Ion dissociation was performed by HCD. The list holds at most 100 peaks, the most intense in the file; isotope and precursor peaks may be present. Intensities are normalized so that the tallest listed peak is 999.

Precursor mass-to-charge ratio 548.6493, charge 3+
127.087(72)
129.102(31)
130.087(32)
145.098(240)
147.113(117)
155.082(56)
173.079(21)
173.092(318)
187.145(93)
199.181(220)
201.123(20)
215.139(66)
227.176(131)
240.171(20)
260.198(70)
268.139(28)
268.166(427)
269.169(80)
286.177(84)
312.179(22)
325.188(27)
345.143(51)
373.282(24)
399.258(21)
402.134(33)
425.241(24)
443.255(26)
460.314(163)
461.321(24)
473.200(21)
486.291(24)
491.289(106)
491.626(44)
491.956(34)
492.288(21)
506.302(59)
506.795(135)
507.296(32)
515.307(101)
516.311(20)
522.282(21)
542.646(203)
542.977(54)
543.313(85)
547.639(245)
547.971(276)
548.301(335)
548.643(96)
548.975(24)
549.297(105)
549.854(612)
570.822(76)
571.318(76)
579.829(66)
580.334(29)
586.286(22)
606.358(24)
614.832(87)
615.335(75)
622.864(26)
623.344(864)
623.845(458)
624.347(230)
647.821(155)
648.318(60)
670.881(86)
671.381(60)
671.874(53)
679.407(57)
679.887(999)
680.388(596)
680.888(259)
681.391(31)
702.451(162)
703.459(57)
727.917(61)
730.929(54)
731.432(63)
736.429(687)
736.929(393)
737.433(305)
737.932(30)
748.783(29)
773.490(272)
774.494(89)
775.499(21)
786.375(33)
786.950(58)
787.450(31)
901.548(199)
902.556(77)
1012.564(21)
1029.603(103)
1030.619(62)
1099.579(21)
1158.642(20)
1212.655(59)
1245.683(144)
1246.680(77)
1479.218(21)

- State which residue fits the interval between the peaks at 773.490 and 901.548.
  The gap amounts to 128.058; the matching residue is glutamine (Q) at residue mass 128.059.

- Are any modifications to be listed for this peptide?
  No reportable modification.

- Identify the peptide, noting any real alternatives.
  ATIISEQQAKSLLKN, secure, 99%

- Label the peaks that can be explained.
    702.451 y6
  773.490 y7 +A
  901.548 y8 +Q
  1029.603 y9 +Q
  515.307 y9^2
  1158.642 y10 +E
  579.829 y10^2
  1245.683 y11 +S
  623.344 y11^2
  679.887 y12^2 +I
  736.429 y13^2 +I
  491.289 y13^3
  786.950 y14^2 +T
  173.092 b2 +AT
  286.177 b3 +I
  399.258 b4 +I
  486.291 b5 +S
  506.302 y9-H2O^2
  506.795 y9-NH3^2
  570.822 y10-H2O^2
  571.318 y10-NH3^2
  614.832 y11-NH3^2
  670.881 y12-H2O^2
  727.917 y13-NH3^2
  155.082 b2-H2O
  268.166 b3-H2O
  145.098 a2
  542.646 parent-H2O^3
  187.145 internal-TI-CO
  199.181 internal-II-CO
  201.123 internal-IS
  215.139 internal-TI
  227.176 internal-II
  345.143 internal-SEQ
  473.200 internal-SEQQ
  269.169 b3-H2O+i
  491.626 y13^3+i
  491.956 y13^3+2i
  492.288 y13^3+3i
  507.296 y9-NH3^2+i
  542.977 parent-H2O^3+i
  543.313 parent-H2O^3+2i
  580.334 y10^2+i
  615.335 y11-NH3^2+i
  623.845 y11^2+i
  624.347 y11^2+2i
  671.381 y12-H2O^2+i
  680.388 y12^2+i
  680.888 y12^2+2i
  681.391 y12^2+3i
  703.459 y6+i
  736.929 y13^2+i
  737.433 y13^2+2i
  737.932 y13^2+3i
  774.494 y7+i
  775.499 y7+2i
  787.450 y14^2+i
  902.556 y8+i
  1246.680 y11+i